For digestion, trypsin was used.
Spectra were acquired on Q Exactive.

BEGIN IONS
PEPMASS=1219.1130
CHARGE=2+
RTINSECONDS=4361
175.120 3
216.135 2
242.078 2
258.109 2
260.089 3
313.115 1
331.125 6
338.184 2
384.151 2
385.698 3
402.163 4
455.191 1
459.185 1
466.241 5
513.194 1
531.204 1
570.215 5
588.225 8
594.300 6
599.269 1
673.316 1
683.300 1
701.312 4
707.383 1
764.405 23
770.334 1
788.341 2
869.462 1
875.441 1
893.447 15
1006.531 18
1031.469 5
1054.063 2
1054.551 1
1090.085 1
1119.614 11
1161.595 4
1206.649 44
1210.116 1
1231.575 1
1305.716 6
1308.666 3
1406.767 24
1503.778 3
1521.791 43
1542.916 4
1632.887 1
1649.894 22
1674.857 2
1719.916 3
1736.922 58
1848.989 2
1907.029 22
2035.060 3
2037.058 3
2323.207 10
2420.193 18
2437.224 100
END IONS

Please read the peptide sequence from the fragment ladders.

The precursor at m/z 1219.1130, charge 2+, has a neutral mass of 2436.211 Da.

Here is the y series, read from the C-terminus and starting from water plus a proton (19.018):
y1 175.120: +156.102 = R
y2 338.184: +163.064 = Y
y? 466.241: +128.057 = possibly Q, or A + G (order not shown)
y? 594.300: +128.059 = Q
y? 707.383: +113.083 = L/I
y? 764.405: +57.022 = G
y? 893.447: +129.042 = E
y? 1006.531: +113.084 = L/I
y? 1119.614: +113.083 = L/I
y? 1206.649: +87.035 = S
y? 1305.716: +99.067 = V
y? 1406.767: +101.051 = T
y? 1521.791: +115.024 = D
y? 1649.894: +128.103 = K
y? 1736.922: +87.028 = S
y? 1907.029: +170.107 = possibly A + V, or G + L/I (order not shown)
Going from the last y ion to the whole peptide (MH+): 530.19 = a gap, not read here

b ladder, starting at 1.007 for a proton, read from the N-terminus:
b? 260.089: +259.082 = possibly C(+57.02) + V, or M + Q (order not shown)
b? 331.125: +71.036 = A
b? 402.163: +71.038 = A
b? 531.204: +129.041 = E
b? 588.225: +57.021 = G
b? 701.312: +113.087 = L/I
b? 788.341: +87.029 = S
b? 1031.469: +243.128 = possibly D + K, or R + S (order not shown)
b? 1231.575: +200.106 = possibly L/I + S, or T + V (order not shown)

So far the sequence reads [259.082 Da]AAEGLSKDTVSLLEGLQ[128.057 Da]YR, with masses in place of the unread parts. Read L as L or I.

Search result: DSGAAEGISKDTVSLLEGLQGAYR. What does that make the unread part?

DSG accounts for the 259.082 gap (calc. 259.080).
GA accounts for the 128.057 gap (calc. 128.059).
Total: 2436.213 Da calculated, 2436.211 Da from the precursor.

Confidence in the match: 99%
Annotation:
175.120 y1+
216.135 internal-SK
242.078 b3-H2O+
258.109 internal-AEG
260.089 b3+
313.115 b4-H2O+
331.125 b4+
338.184 y2+
384.151 b5-H2O+
402.163 b5+
466.241 y4+
513.194 b6-H2O+
531.204 b6+
570.215 b7-H2O+
588.225 b7+
594.300 y5+
673.316 a8+
683.300 b8-H2O+
701.312 b8+
707.383 y6+
764.405 y7+
770.334 b9-H2O+
788.341 b9+
875.441 y8-H2O+
893.447 y8+
1006.531 y9+
1031.469 b11+
1054.063 y20++
1119.614 y10+
1161.595 y23++
1206.649 y11+
1210.116 precursor-H2O++
1231.575 b13+
1305.716 y12+
1406.767 y13+
1503.778 y14-H2O+
1521.791 y14+
1649.894 y15+
1736.922 y16+
1907.029 y18+
2437.224 precursor+